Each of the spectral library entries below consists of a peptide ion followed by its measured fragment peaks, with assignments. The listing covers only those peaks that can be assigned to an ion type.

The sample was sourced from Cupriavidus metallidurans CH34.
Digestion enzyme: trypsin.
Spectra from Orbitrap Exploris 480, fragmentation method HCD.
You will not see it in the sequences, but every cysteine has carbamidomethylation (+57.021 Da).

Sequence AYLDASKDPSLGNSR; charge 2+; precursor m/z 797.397
175.118/7 y1
207.113/29 a2
235.108/29 b2
392.183/4 int(YLD)
463.223/5 b4
566.296/5 y11 2+
680.343/5 y13 2+
730.384/100 y7
788.881/5 precursor-NH3 2+
845.411/15 y8
864.421/8 b8
973.502/7 y9
1060.536/19 y10
1131.573/11 y11
1246.593/13 y12
Probability: 99%